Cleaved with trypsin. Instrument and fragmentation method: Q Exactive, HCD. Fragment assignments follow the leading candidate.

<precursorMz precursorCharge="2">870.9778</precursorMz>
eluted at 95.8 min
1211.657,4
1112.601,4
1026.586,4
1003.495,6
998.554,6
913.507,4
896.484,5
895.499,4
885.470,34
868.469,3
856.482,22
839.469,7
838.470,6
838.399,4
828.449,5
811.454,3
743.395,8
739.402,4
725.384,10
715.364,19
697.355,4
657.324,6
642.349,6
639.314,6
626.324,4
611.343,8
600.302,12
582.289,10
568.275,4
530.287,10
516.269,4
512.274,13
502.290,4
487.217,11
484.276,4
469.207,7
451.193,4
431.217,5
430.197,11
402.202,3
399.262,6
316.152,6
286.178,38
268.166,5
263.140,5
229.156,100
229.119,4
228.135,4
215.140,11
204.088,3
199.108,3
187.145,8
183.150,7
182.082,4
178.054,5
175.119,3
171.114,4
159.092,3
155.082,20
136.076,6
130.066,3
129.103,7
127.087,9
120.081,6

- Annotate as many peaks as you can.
  - 229.156: y(2)
- 286.178: y(3)
- 399.262: y(4)
- 715.364: y(8)
- 828.449: y(9)
- 885.470: y(10)
- 998.554: y(11)
- 1112.601: y(12)
- 1211.657: y(13)
- 215.140: b(2)
- 431.217: b(4)
- 530.287: b(5)
- 743.395: b(7)
- 856.482: b(8)
- 913.507: b(9)
- 1026.586: b(10)
- 268.166: y(3)-H2O
- 697.355: y(8)-H2O
- 512.274: b(5)-H2O
- 611.343: b(6)-H2O
- 725.384: b(7)-H2O
- 838.470: b(8)-H2O
- 895.499: b(9)-H2O
- 896.484: b(9)-NH3
- 187.145: a(2)
- 502.290: a(5)
- 127.087: internal-GP-CO
- 155.082: internal-GP
- 171.114: internal-IG
- 228.135: internal-NI
- 229.119: internal-DL
- 316.152: internal-TDV

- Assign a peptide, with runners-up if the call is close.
    TITDVVNIGIGGSDLGPL, 0.99